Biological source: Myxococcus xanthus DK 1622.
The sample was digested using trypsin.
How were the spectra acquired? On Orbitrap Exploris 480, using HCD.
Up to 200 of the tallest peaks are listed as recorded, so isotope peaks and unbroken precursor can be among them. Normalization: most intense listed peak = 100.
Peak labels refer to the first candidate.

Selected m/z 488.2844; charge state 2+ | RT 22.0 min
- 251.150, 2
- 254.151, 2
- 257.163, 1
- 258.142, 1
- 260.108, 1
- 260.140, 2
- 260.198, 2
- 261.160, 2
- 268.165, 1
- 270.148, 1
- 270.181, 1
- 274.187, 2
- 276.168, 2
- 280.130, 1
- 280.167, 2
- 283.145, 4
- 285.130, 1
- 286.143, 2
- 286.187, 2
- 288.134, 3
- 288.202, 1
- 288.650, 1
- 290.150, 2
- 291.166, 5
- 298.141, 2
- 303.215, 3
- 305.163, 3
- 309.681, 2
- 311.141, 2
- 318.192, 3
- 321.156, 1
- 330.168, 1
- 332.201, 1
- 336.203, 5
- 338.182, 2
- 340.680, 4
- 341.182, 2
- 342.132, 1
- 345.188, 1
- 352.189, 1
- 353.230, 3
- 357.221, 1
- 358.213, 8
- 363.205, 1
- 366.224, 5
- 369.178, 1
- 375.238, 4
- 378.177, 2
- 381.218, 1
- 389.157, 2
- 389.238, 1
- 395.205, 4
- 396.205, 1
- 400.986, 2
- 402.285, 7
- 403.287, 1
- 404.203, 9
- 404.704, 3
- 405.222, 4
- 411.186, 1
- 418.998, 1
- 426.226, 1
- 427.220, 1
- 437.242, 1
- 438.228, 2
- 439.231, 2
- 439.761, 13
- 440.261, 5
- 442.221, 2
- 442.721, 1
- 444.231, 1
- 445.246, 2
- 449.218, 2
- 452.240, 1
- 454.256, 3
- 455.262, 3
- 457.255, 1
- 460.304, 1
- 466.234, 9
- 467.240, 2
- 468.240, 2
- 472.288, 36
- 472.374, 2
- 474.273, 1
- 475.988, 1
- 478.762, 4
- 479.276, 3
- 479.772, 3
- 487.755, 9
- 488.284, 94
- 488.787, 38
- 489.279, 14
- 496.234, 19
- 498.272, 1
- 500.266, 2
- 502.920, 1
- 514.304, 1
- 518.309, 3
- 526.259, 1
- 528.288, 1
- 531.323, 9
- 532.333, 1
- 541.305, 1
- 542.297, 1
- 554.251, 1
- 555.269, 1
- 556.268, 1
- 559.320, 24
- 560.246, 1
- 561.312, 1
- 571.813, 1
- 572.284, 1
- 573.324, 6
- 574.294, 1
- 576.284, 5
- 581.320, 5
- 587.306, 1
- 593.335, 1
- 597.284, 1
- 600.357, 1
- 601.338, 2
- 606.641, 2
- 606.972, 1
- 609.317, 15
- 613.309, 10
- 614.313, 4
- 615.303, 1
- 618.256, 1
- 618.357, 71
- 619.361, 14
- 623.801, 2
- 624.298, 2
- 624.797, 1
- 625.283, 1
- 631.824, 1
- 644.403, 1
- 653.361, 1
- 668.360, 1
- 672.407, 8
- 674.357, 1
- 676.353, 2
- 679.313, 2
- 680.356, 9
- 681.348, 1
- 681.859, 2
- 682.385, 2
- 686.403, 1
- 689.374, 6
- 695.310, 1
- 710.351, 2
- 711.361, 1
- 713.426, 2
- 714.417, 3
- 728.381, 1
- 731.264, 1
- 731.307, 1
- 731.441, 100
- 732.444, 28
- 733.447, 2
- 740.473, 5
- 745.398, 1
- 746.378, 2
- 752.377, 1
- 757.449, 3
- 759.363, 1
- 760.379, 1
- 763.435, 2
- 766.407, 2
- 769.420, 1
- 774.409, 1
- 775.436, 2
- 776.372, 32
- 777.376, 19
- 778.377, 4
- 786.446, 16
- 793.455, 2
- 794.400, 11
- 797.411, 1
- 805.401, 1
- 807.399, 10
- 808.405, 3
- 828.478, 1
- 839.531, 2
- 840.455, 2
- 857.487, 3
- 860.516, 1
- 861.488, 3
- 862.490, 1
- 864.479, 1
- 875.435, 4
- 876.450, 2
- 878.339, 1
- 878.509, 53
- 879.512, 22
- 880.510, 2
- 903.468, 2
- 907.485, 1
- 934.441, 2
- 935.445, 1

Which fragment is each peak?
y2 +KR 303.215 | y3 +V 402.285 | y4 +E 531.323 | y5 +S 618.357 | y5^2 309.681 | y6 +I 731.441 | y6^2 366.224 | y7 +F 878.509 | y7^2 439.761 | b3 +PFI 358.213 | b4 +S 445.246 | b5 +E 574.294 | y2-17 286.187 | y4-17 514.304 | y4-18^2 257.163 | y5-17 601.338 | y6-18 713.426 | y6-17 714.417 | y6-18^2 357.221 | y7-17 861.488 | p-18^2 479.276 | p-17^2 479.772 | p^2 488.284 | internal FI 261.160 | internal ISE 330.168 | y3 13C 403.287 | y7^2 13C 440.261 | p^2 13C 488.787 | y5 13C 619.361 | y6 13C 732.444 | y6 13C2 733.447 | y7-17 13C 862.490 | y7 13C 879.512 | y7 13C2 880.510

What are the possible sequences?
PFISEVKR
Estimated confidence: secure
Also possible: none found

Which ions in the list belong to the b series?
b3, b4 and b5.

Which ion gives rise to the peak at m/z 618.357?
The peak at m/z 618.357 is y5: the last 5 residues (SEVKR), charge 1+.

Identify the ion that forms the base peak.
m/z 731.441 is y6: the last 6 residues (ISEVKR), charge 1+.

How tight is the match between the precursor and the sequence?
Calculated m/z: 488.2847; error: -0.7 ppm.